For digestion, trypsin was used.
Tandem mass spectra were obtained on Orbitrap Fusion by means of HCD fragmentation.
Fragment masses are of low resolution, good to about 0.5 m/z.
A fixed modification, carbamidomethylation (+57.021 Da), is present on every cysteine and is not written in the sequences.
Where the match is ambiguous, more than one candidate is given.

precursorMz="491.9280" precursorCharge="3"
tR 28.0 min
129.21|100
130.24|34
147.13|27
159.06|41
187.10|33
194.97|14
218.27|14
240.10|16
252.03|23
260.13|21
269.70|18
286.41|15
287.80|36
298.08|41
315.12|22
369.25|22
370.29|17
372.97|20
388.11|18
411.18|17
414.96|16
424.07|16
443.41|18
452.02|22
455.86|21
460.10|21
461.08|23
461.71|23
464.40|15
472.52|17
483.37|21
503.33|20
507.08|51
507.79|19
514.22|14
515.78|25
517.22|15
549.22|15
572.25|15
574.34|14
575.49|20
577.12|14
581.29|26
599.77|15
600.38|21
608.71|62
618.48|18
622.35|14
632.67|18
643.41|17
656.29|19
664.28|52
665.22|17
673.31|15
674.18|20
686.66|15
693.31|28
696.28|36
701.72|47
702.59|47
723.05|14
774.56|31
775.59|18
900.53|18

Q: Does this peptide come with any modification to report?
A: The answer is no.

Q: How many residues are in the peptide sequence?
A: It has 13 residues.

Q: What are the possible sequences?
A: AGEWQKAEADLKK
Estimated confidence: secure, 99%

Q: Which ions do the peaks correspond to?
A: 129.21 is b2 or y1-H2O, 608.71 is y10(2+), 664.28 is b12(2+), 701.72 is y12(2+), 159.06 is immonium W, 287.80 is y5(2+), 774.56 is y7, 147.13 is y1, 452.02 is y8(2+), 503.33 is y4, 388.11 is y7(2+), 900.53 is b8, 775.59 is y7 13C, 240.10 is b3-H2O, 572.25 is b5, 574.34 is y5, 194.97 is y3(2+)

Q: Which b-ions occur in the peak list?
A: b5, b8 and b12.

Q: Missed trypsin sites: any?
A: 2; cleavage was missed after K6 and K12.

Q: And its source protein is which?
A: Tetratricopeptide TPR_2 repeat protein (TK0001_2633, A0A2N9APG1), residues 434 to 446; the same sequence is also encoded elsewhere (other genes: 2).